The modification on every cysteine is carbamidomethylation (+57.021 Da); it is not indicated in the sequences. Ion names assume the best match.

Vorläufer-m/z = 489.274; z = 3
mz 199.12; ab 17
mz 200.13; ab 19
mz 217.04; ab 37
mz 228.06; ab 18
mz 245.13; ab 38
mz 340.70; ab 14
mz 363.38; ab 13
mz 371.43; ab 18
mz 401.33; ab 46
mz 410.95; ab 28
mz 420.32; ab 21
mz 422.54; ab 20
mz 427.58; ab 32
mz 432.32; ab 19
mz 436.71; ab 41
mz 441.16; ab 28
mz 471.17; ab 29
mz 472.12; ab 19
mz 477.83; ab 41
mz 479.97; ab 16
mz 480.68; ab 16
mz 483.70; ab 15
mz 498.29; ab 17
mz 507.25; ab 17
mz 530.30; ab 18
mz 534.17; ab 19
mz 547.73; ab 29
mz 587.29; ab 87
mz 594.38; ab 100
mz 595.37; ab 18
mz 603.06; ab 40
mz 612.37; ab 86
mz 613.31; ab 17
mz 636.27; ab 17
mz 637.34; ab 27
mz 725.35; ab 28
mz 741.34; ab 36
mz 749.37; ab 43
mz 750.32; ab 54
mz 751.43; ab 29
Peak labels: b6++ = 363.38, y7++ = 371.43, y4 = 420.32, b7++ = 436.71, y5 = 507.25, y6 = 594.38, y6 M+1 = 595.37, b5 = 612.37, b5 M+1 = 613.31, b6 = 725.35, y7 = 741.34
Shortlist:
* SK[Label:13C(6)]DFQLFSSPLGK[Label:13C(6)]	0.75
Neutral mass: 1464.800 Da

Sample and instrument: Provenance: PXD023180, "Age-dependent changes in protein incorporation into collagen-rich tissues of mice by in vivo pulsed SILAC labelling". Species sampled: Mus musculus. The sample: treatment: pulsed SILAC heavy lysine diet. Protein digestion was performed with trypsin. Note that fragmentation was by CID. Fragment m/z values are accurate only to about 0.5.